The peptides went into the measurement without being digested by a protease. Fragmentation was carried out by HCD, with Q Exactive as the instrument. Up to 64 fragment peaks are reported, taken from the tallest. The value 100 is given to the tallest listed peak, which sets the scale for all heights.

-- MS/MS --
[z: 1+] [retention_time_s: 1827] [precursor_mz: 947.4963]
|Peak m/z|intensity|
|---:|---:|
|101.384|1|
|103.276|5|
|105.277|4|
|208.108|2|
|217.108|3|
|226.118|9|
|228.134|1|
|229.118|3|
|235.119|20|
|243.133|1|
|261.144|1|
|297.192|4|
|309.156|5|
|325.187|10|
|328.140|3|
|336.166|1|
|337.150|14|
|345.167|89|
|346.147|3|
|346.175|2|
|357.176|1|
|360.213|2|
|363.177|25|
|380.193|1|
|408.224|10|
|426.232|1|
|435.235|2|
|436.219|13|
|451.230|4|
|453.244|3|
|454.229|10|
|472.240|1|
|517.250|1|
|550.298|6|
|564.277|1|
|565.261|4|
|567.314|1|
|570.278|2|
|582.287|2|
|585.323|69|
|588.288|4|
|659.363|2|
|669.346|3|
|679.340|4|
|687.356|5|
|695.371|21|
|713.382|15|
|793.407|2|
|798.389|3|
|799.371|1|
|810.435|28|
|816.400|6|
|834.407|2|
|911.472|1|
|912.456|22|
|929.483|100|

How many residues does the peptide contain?
It contains 9 residues.

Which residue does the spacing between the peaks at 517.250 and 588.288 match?
The spacing of 71.038 matches alanine (A), whose residue mass is 71.037.

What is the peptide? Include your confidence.
HPQPGAVEL
How sure: 99%
Other contenders: none

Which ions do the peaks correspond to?
precursor-H2O+	929.483
y6+	585.323
y8+	810.435
b3+	363.177
y7-H2O+	695.371
b2+	235.119
y7+	713.382
PGAV internal	325.187
PGAVE internal	454.229
PQ internal	226.118
b8+	816.400
PQPGAV internal	550.298
b7+	687.356
PQPGA internal	451.230
b6+	588.288
b7-H2O+	669.346
VE internal	229.118
b8-H2O+	798.389
b6-H2O+	570.278
y3+	360.213
y8-NH3+	793.407
a7+	659.363
y6-H2O+	567.314
y2-H2O+	243.133
GAVE internal	357.176
y2+	261.144
b8-NH3+	799.371
b5+	517.250
PQPG internal	380.193
GAV internal	228.134

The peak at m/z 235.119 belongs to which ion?
m/z 235.119, ion b2+, the first 2 residues (HP), charge 1+.

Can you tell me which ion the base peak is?
The m/z 929.483 peak is precursor-H2O+, meaning the whole peptide after loss of water.

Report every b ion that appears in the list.
b2, b3, b5, b6, b7 and b8.

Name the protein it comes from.
Multifunctional protein CAD (CAD, P27708), residues 2025 to 2033.